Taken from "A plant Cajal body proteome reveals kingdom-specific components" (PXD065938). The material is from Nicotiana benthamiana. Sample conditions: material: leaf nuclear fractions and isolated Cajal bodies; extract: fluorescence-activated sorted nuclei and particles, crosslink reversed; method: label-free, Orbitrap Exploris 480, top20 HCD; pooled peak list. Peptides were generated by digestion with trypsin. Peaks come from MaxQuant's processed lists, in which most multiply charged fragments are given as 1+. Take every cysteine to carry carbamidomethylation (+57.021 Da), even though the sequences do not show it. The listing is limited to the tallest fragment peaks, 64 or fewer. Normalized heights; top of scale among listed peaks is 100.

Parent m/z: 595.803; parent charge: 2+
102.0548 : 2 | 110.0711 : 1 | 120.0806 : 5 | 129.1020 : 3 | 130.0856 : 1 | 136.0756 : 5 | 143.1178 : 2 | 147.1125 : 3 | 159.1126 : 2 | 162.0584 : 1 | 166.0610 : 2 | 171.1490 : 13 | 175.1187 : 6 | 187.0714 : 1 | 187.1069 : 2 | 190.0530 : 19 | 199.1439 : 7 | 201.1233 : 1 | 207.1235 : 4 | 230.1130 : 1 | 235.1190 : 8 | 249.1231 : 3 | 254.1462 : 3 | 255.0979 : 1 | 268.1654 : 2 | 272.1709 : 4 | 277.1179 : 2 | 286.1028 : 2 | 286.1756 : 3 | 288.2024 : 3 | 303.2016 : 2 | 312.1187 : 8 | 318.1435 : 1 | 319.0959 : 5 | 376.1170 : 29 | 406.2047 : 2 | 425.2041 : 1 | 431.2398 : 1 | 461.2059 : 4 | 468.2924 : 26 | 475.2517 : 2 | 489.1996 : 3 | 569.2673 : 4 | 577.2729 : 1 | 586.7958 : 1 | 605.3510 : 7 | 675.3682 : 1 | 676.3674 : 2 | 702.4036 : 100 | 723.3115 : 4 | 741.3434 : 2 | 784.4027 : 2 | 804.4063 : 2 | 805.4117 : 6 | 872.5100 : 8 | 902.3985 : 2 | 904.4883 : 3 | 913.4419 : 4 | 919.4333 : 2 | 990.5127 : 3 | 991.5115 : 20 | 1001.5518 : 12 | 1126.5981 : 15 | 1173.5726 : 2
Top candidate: [Acetyl]-M[Oxidation]DAIKWNVR [80%]
Peaks accounted for: [(162.06, "a1"), (175.12, "y1"), (187.07, "internal DA"), (190.05, "b1"), (312.12, "b3-CH4SO"), (376.12, "b3"), (425.20, "b4-CH4SO"), (461.21, "a4"), (489.20, "b4"), (586.80, "prec-H2O++"), (702.40, "y5"), (1001.55, "y8")]